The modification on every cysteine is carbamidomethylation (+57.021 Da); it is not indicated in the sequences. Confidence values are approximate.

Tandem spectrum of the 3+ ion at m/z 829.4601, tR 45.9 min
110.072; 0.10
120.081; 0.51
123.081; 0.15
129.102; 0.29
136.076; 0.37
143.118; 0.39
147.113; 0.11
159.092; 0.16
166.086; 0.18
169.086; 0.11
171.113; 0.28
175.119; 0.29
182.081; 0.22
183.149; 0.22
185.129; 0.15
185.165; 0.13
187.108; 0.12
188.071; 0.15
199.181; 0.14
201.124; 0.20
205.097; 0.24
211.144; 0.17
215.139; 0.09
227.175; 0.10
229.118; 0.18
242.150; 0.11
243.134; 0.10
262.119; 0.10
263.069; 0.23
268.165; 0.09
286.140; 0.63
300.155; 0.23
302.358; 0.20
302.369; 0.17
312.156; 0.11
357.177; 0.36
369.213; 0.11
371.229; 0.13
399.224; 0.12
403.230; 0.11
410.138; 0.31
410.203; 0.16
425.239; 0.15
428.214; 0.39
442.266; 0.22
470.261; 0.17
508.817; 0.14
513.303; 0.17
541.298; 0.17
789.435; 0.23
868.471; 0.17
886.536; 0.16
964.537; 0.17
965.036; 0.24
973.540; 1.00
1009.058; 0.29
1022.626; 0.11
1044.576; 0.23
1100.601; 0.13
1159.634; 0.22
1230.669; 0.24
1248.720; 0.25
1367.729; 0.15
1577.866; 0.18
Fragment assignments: 110.072: imm(H), 143.118: a2, 171.113: b2, 175.119: y1, 183.149: int. PI-CO, 185.129: int. LA, 199.181: int. II-CO, 201.124: int. ID-CO, 211.144: int. PI, 215.139: int. IT, 227.175: int. II, 229.118: int. ID, 268.165: int. PIG, 286.140: b3, 300.155: int. DLA, 369.213: int. PIGT, 371.229: a4, 399.224: b4, 403.230: y3, 442.266: a5, 470.261: b5, 513.303: a6, 541.298: b6, 789.435: y15²⁺, 868.471: y17²⁺, 886.536: y8, 964.537: y19-H2O²⁺, 965.036: y19-H2O²⁺ iso1, 973.540: y19²⁺, 1009.058: y20²⁺, 1044.576: y21²⁺, 1159.634: y11, 1230.669: y12, 1367.729: y13, 1577.866: y15
Putative peptide: GIDLAAPIGTPIHATGDGVITIIDR
Match probability: 99%
Modified residues: none
Monoisotopic mass: 2485.3540 Da
Explained intensity: 57%
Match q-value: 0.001
Observed mass: 2485.358 Da
Residues whose order the peaks leave open: G1-I2, P7-I8, G9-T10, P11-I12, T15-D17, G18-I22, I23-D24

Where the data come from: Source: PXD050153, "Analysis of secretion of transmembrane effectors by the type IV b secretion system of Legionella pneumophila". The sample was taken from Legionella pneumophila. Protein cleavage by trypsin. Fragmentation by HCD; spectra measured on Q Exactive.